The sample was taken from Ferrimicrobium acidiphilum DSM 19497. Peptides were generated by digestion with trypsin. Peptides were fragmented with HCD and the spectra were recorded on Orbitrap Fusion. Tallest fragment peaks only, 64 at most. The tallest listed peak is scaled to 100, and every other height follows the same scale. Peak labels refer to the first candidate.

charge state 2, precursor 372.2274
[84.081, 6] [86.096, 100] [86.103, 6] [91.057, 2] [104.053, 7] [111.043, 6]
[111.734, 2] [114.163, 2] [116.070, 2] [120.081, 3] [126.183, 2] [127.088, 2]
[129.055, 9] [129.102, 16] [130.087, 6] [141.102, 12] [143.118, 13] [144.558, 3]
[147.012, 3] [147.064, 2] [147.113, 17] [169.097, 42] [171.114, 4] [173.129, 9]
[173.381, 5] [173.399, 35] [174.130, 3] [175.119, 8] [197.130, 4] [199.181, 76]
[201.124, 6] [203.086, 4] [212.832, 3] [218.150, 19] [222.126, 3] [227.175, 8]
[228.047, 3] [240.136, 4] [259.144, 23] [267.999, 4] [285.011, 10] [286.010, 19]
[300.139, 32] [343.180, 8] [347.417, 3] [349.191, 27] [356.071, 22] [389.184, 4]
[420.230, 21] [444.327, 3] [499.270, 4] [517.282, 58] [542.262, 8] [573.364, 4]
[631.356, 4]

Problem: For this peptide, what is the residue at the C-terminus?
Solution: Lysine [K].

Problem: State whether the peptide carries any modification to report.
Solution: No.

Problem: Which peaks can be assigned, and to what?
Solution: 147.113 [y1 +K] | 218.150 [y2 +A] | 349.191 [y3 +M] | 420.230 [y4 +A] | 517.282 [y5 +P] | 259.144 [y5²⁺] | 227.175 [b2 +LI] | 129.102 [y1-H2O] | 130.087 [y1-NH3] | 201.124 [y2-NH3] | 199.181 [a2] | 141.102 [internal PA-CO] | 169.097 [internal PA] | 203.086 [internal AM] | 300.139 [internal PAM] | 84.081 [immonium K-NH3] | 86.096 [immonium L/I] | 104.053 [immonium M]

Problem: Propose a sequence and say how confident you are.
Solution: LIPAMAK [probable]

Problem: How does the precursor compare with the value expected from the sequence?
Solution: The deviation from the calculated m/z of 372.2278 is -1.2 ppm.

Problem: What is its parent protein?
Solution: Transposase DDE domain-containing protein (FEAC_29680, A0A0D8FSU1), residues 340 to 346 (shared; other genes: 1).

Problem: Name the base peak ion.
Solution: m/z: 86.096 | Ion: immonium L/I | Description: the immonium ion of leucine or isoleucine

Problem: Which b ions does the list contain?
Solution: b2.